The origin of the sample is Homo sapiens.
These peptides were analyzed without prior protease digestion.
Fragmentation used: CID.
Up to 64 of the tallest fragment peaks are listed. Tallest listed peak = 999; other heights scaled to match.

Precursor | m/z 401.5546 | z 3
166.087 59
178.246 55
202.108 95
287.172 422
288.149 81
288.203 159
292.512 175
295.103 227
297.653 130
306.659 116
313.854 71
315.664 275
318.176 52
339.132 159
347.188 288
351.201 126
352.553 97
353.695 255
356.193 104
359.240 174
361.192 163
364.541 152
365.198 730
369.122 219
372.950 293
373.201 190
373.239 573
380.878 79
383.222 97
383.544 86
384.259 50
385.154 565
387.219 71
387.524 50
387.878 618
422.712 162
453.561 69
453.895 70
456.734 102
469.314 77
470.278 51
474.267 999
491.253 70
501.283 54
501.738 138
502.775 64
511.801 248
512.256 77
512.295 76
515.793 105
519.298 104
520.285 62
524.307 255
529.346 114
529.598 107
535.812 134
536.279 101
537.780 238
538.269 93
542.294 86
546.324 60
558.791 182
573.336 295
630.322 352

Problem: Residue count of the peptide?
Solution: Number of residues: 11.

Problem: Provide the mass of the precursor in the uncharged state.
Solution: Subtract 1.00728 from the m/z and multiply the result by 3: 1201.642 Da.

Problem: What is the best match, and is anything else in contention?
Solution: GRVSTEVDARL
Posterior probability: 99%

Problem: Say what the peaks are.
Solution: 287.172: y(5)^2; 288.203: y(2); 306.659: b(6)-H2O^2; 315.664: b(6)^2; 356.193: b(7)-H2O^2; 359.240: y(3); 365.198: b(7)^2; 422.712: b(8)^2; 474.267: y(4); 501.283: b(5); 536.279: b(10)^2; 573.336: y(5); 630.322: b(6)

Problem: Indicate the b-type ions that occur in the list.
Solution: b5, b6, b7, b8 and b10.

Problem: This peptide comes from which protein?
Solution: Transaldolase (TALDO1, P37837), residues 101 to 111.

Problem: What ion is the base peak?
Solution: That peak, m/z 474.267, is y(4): the last 4 residues (DARL), charge 1+.

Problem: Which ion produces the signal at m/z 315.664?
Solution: Assignment for m/z 315.664: b(6)^2, i.e. the first 6 residues (GRVSTE), charge 2+.